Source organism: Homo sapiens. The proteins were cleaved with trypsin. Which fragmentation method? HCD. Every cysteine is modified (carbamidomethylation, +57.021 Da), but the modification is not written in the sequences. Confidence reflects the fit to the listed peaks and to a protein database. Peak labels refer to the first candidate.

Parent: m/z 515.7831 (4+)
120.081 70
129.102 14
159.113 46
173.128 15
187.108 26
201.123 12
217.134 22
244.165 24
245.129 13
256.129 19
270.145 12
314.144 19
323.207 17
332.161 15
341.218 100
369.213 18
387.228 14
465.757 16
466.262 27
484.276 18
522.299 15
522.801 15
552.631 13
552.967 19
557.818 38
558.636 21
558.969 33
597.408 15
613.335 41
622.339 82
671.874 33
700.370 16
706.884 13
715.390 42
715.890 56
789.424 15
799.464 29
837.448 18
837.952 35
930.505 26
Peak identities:
* 244.17 = y2+ +PK
* 341.22 = y3+ +P
* 597.41 = y5+ +KK
* 799.46 = y7+ +SD
* 930.51 = y8+ +M
* 465.76 = y8++
* 522.30 = y9++ +L
* 557.82 = y10++ +A
* 622.34 = y11++ +E
* 671.87 = y12++ +V
* 715.39 = y13++ +S
* 837.45 = y15++ +PF
* 558.64 = y15+++
* 187.11 = b2+ +VS
* 387.23 = b4+ +SL
* 484.28 = b5+ +P
* 129.10 = y1-H2O+
* 323.21 = y3-H2O+
* 256.13 = b3-H2O+
* 369.21 = b4-H2O+
* 466.26 = b5-H2O+
* 613.34 = b6-H2O+
* 700.37 = b7-H2O+
* 159.11 = a2+
* 173.13 = int(SL-CO)
* 201.12 = int(SL)
* 217.13 = int(PF-CO)
* 245.13 = int(PF)
* 332.16 = int(PFS)
* 120.08 = Imm-F
* 522.80 = y9++ isotope
* 558.97 = y15+++ isotope
* 715.89 = y13++ isotope
* 837.95 = y15++ isotope
Plausible peptides:
#1 VSSLPFSVEALMSDKKPPK (near certain)
Modifications: none
Chemical formula: C93H154N22O28S
Monoisotopic mass: 2059.1024 Da
Precursor mass error: +0.5 ppm
Explained intensity: 92%
Backbone bonds with an ion: 13 of 18
Order taken from the database: V1-S2, S3-L4, S13-D14, P18-K19